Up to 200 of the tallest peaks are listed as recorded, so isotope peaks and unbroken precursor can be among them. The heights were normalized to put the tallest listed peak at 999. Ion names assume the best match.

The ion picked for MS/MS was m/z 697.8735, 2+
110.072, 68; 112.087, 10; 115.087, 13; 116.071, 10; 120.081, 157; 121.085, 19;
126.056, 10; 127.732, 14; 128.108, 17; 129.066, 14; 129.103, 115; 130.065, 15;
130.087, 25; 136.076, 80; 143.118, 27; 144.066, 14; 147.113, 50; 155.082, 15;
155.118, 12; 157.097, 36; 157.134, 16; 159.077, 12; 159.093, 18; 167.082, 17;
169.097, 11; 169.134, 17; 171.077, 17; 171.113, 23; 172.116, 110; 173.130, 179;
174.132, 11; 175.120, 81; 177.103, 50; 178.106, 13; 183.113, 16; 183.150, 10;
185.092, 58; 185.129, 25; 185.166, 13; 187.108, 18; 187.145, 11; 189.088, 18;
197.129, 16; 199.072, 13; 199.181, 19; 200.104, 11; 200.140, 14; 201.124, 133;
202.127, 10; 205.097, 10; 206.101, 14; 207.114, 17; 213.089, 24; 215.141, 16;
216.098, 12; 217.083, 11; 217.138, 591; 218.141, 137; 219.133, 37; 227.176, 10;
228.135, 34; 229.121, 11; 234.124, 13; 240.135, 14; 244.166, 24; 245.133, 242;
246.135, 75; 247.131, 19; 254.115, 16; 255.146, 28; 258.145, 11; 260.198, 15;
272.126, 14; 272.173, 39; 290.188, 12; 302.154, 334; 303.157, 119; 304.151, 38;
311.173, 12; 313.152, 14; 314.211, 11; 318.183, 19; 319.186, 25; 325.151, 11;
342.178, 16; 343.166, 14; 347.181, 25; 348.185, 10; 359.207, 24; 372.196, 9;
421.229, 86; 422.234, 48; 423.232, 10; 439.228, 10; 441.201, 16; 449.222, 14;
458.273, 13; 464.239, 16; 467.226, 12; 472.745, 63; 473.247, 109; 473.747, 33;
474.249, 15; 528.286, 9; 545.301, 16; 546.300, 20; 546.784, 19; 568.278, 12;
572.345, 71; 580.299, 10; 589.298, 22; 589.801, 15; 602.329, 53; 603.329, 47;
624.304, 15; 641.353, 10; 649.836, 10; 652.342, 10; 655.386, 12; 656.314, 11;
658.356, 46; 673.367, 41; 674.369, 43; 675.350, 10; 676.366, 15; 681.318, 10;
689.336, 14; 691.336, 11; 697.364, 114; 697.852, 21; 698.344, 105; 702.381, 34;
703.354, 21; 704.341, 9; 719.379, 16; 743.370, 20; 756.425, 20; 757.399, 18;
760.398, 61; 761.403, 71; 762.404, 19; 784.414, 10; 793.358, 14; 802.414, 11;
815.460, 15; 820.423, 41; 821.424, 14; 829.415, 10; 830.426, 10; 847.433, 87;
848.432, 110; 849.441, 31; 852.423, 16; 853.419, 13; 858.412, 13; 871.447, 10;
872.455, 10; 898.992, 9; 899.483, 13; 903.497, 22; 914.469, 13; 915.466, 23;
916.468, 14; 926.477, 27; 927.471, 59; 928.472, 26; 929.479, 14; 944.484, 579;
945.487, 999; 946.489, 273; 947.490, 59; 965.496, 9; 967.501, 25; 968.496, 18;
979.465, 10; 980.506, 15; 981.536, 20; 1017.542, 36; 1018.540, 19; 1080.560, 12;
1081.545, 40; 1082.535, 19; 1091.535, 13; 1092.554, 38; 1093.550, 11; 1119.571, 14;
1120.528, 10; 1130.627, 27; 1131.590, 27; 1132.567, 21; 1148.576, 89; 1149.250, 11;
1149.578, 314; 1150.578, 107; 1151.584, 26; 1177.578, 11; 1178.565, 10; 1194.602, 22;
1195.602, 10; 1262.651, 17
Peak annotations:
- y1, 147.11
- y2, 260.20
- y5, 572.35
- y6, 719.38
- y7, 820.42
- y8, 967.50
- y9, 1081.55
- y10, 1194.60
- b2, 201.12
- b3, 314.21
- b6, 676.37
- y1-18, 129.10
- y1-17, 130.09
- y7-64, 756.43
- y7-18, 802.41
- y8-64, 903.50
- y9-64, 1017.54
- y10-64, 1130.63
- y10-17, 1177.58
- y10-17^2, 589.30
- b2-18, 183.11
- b6-18, 658.36
- a2, 173.13
- Imm-F, 120.08
- Imm-F iso1, 121.09
- a2 iso1, 174.13
- b2 iso1, 202.13
- y10-17^2 iso1, 589.80
- y7 iso1, 821.42
- y8 iso1, 968.50
- y9-64 iso1, 1018.54
- y10 iso1, 1195.60
Likeliest peptide: TVINFTM(ox)PNTIK
Confidence: strong, 90%
Molecular formula: C62H103N15O19S
Precursor mass error: +3.5 ppm
Bond coverage: 8 of 11
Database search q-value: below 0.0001
Observed mass: 1393.732 Da
Residues the ladder does not order: T1-V2, P8-T10

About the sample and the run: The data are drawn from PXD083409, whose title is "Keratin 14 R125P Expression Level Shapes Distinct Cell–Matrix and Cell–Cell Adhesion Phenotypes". The sample was obtained from Homo sapiens. Recorded for this sample: material: integrin adhesion complexes from keratinocytes; time: 72 h culture; extract: DTBP-crosslinked integrin adhesion complex isolation, in-gel trypsin digestion. Peptides were produced with trypsin as the protease. The instrument used was Q Exactive HF.